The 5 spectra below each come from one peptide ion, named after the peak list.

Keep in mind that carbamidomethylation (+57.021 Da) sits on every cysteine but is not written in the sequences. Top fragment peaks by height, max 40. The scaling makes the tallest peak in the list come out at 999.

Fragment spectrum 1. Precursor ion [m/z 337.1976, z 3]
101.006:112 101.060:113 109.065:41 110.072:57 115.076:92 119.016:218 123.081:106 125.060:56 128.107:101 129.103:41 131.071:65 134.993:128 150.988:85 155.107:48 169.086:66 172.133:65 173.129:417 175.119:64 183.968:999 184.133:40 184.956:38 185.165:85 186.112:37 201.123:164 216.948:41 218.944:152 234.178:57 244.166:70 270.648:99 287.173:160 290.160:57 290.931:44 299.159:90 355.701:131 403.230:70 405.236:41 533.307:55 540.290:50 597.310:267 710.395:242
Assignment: VTVLGHVQ[Deamidated]R [0.99]
PTMs: deamidation on Q8; Precursor mass error: -0.7 ppm; Backbone bonds with an ion: 6 of 8; Observed mass: 1008.571 Da
Assigned peaks:
imm H: 110.072
a(2): 173.129
y(1): 175.119
b(2): 201.123
y(4)^2: 270.648
y(5)^2: 299.159
y(6)^2: 355.701
y(3): 403.230
y(7)^2: 405.236
y(4): 540.290
y(5): 597.310
y(6): 710.395

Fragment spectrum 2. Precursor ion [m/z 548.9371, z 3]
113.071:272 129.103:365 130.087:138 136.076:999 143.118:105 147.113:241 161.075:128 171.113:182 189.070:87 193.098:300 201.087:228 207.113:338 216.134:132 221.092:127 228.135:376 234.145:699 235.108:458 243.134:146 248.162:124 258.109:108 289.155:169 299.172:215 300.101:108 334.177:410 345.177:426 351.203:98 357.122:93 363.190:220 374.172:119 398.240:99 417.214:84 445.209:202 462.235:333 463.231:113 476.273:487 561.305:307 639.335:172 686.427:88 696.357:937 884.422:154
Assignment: YAVQVAEGMGYLESK [0.99]
PTMs: none; Precursor mass error: +1.8 ppm; Backbone bonds with an ion: 11 of 14; Protein: Activated CDC42 kinase 1 (TNK2, Q07912); Observed mass: 1643.789 Da
Assigned peaks:
y(1)-H2O: 129.103
y(1)-NH3: 130.087
imm Y: 136.076
int. AV-CO: 143.118
y(1): 147.113
int. GM-CO: 161.075
int. AV: 171.113
int. GM: 189.070
int. GY-CO: 193.098
int. AE: 201.087
a(2): 207.113
y(2)-H2O: 216.134
int. GY: 221.092
int. VQ: 228.135
y(2): 234.145
b(2): 235.108
int. LE: 243.134
int. AEG: 258.109
int. AVQ: 299.172
b(3): 334.177
y(3)-H2O: 345.177
y(3): 363.190
int. AVQV: 398.240
b(4)-NH3: 445.209
b(4): 462.235
y(4): 476.273
b(5): 561.305
y(5): 639.335
y(6): 696.357
y(8): 884.422

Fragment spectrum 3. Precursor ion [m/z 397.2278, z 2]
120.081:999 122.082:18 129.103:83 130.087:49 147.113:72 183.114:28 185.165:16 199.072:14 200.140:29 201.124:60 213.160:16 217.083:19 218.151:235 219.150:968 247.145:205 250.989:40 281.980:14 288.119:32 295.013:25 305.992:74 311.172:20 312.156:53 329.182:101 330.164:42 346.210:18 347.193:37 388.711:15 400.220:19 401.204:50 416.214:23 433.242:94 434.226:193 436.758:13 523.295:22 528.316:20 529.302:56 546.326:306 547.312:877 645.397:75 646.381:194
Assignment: FVLSQ[Deamidated]AK [0.99]
PTMs: deamidation on Q5; Precursor mass error: +3.6 ppm; Backbone bonds with an ion: 6 of 6; Protein: Thioredoxin domain-containing protein 5 (TXNDC5, Q8NBS9); Observed mass: 792.441 Da
Assigned peaks:
imm F: 120.081
y(1)-H2O: 129.103
y(1)-NH3: 130.087
y(1): 147.113
int. VL-CO: 185.165
int. SQ[Deamidated]-H2O: 199.072
y(2)-H2O: 200.140
y(2)-NH3: 201.124
int. VL: 213.160
int. SQ[Deamidated]: 217.083
y(2): 218.151
a(2): 219.150
b(2): 247.145
int. SQ[Deamidated]A: 288.119
y(3)-H2O: 329.182
y(3)-NH3: 330.164
y(3): 347.193
p-NH3^2: 388.711
int. LSQ[Deamidated]A: 401.204
y(4)-H2O: 416.214
y(4): 434.226
y(5)-H2O: 529.302
y(5): 547.312
y(6): 646.381

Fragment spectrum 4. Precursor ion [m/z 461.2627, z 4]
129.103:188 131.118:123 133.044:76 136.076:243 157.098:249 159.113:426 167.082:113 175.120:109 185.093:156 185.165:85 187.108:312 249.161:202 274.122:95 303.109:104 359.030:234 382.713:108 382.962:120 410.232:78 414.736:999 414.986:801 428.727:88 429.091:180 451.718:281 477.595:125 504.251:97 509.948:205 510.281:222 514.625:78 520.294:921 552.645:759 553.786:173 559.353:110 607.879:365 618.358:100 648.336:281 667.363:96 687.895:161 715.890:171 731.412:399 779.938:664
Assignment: VSPPSCPPHRLPTLRK [0.90]
PTMs: only the fixed ones; Precursor mass error: +6.7 ppm; Backbone bonds with an ion: 6 of 15; Protein: von Willebrand factor (VWF, P04275); Observed mass: 1841.022 Da
Assigned peaks:
y(1)-H2O: 129.103
imm C(cam): 133.044
a(2): 159.113
b(2): 187.108
y(14)^4: 414.736
y(14)^4 iso1: 414.986
y(13)^3: 520.294
y(14)^3: 552.645
y(9)^2: 559.353
y(10)^2: 607.879
y(11)^2: 687.895
y(12)^2: 731.412
y(13)^2: 779.938

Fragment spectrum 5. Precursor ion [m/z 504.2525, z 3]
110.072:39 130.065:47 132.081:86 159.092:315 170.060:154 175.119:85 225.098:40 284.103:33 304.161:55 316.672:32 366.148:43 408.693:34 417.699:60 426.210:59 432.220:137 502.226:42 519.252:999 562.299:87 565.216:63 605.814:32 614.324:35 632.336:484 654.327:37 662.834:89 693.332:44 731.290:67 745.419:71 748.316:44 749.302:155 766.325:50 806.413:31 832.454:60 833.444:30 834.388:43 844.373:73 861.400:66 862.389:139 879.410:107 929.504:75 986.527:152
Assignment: WNSHGPSLLSQER [0.99]
PTMs: none; Precursor mass error: +2.1 ppm; Backbone bonds with an ion: 12 of 12; Protein: PI-PLC X domain-containing protein 2 (PLCXD2, Q0VAA5); Observed mass: 1509.736 Da
Assigned peaks:
imm H: 110.072
imm W: 159.092
y(1): 175.119
int. SH: 225.098
b(2)-NH3: 284.103
y(2): 304.161
y(5)^2: 316.672
y(3): 432.220
y(4)-NH3: 502.226
y(4): 519.252
y(10)^2: 562.299
b(5)-NH3: 565.216
y(11)^2: 605.814
y(5)-H2O: 614.324
y(5): 632.336
y(12)-NH3^2: 654.327
y(12)^2: 662.834
y(6): 745.419
b(7)-H2O: 748.316
b(7)-NH3: 749.302
b(7): 766.325
y(7): 832.454
b(8)-H2O: 861.400
b(8)-NH3: 862.389
b(8): 879.410
y(8): 929.504
y(9): 986.527

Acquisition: Source organism: Homo sapiens. Proteolysis: trypsin. Dissociation method: HCD.